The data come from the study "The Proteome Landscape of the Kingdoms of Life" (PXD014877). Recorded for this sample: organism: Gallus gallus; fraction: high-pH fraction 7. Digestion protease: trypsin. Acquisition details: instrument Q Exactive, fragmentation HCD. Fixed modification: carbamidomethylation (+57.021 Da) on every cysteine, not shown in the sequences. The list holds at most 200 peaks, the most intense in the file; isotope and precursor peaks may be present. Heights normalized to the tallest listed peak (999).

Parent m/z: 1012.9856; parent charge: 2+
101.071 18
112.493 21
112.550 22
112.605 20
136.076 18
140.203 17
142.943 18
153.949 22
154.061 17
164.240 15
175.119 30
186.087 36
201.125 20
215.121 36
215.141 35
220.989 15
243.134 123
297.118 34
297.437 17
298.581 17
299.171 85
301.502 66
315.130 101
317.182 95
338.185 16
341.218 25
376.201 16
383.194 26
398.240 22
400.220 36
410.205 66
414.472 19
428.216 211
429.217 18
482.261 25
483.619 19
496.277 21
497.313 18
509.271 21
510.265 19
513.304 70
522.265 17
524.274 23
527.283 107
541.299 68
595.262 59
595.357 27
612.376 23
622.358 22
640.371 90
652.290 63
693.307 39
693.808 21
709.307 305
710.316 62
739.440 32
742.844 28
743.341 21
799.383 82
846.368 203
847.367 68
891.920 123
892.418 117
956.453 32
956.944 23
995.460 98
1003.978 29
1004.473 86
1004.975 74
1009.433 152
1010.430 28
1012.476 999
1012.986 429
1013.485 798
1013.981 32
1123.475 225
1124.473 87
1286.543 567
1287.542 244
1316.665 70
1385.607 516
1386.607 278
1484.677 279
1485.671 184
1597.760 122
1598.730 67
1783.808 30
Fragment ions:
175.12 y1 +R
338.19 y2 +Y
595.26 y4 +PC
652.29 y5 +G
709.31 y6 +G
846.37 y7 +H
1009.43 y8 +Y
1123.48 y9 +N
1286.54 y10 +Y
1385.61 y11 +V
693.31 y11²⁺
1484.68 y12 +V
742.84 y12²⁺
1597.76 y13 +L
799.38 y13²⁺
891.92 y15²⁺ +GQ
956.45 y16²⁺ +E
243.13 b2 +LE
428.22 b4 +GQ
541.30 b5 +L
640.37 b6 +V
739.44 b7 +V
1316.67 b11
410.21 b4-H2O
524.27 b5-NH3
622.36 b6-H2O
215.14 a2
400.22 a4
513.30 a5
612.38 a6
1003.98 p-H2O²⁺
1004.47 p-NH3²⁺
1012.99 p²⁺
186.09 GQ internal
297.12 EGQ-H2O internal
299.17 GQL internal
315.13 EGQ internal
341.22 QLV internal
398.24 GQLV internal
101.07 imm Q
136.08 imm Y
429.22 b4 iso1
693.81 y11²⁺ iso1
710.32 y6 iso1
743.34 y12²⁺ iso1
847.37 y7 iso1
892.42 y15²⁺ iso1
1004.98 p-NH3²⁺ iso1
1010.43 y8 iso1
1013.49 p²⁺ iso1
1013.98 p²⁺ iso2
1124.47 y9 iso1
1287.54 y10 iso1
1386.61 y11 iso1
1485.67 y12 iso1
Ranked matches:
- LEGQLVVYNYHGGPCYR	0.99
Mods: only the fixed ones | Formula: C91H133N25O26S | Precursor mass error: -0.4 ppm | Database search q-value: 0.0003 | Source protein: Adenylyltransferase and sulfurtransferase MOCS3 (MOCS3, E1C3M4) | Protein's organism: Gallus gallus | Precursor neutral mass: 2023.957 Da | Order not fixed by the main ion series: G3-Q4, P14-C15